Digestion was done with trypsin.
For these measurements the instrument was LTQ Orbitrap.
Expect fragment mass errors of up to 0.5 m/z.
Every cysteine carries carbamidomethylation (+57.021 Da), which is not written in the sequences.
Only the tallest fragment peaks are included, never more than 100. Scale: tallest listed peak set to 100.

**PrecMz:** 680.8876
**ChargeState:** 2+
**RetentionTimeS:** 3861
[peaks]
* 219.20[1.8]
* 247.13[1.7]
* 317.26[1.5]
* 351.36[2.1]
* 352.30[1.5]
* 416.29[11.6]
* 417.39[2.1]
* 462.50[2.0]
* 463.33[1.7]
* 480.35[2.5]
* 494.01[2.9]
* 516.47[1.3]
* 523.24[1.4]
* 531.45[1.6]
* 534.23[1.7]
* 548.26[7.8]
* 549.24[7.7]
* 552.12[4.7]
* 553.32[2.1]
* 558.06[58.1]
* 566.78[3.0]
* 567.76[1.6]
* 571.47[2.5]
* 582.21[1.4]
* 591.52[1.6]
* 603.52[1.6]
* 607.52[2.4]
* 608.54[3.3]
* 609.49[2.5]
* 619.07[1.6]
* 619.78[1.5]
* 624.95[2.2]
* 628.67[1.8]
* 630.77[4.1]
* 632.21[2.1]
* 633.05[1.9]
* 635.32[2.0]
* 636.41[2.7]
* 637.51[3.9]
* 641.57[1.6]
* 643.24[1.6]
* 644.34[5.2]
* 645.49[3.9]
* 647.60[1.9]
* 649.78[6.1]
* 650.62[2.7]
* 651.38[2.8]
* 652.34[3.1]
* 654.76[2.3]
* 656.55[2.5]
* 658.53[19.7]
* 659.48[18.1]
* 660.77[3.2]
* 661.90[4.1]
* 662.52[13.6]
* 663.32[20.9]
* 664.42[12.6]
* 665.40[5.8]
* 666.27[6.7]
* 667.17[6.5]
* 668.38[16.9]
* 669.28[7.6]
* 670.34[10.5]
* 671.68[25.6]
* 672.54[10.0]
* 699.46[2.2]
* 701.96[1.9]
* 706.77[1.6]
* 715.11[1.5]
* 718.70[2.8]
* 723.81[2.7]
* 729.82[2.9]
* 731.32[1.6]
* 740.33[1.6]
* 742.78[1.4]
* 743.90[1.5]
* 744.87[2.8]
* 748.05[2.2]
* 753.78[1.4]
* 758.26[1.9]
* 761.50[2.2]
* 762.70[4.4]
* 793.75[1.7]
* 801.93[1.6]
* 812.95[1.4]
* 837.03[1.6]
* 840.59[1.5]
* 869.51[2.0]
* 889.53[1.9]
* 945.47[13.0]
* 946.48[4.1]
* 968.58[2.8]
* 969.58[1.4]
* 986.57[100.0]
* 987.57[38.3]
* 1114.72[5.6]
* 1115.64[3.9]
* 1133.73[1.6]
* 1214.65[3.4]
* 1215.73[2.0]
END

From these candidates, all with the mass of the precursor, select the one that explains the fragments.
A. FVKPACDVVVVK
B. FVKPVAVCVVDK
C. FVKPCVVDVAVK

C
Matched b and y ions per candidate: 11 for A, 9 for B and 17 for C.

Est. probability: 0.99
Explained peaks: y9 at 986.57; y10 2+ at 558.06; y9 isotope at 987.57; prec-H2O 2+ at 671.68; b8 at 945.47; y4 at 416.29; y10 at 1114.72; b8 isotope at 946.48; b11 at 1214.65; y9-H2O at 968.58; y4 isotope at 417.39; b5 at 632.21; b11 isotope at 1215.73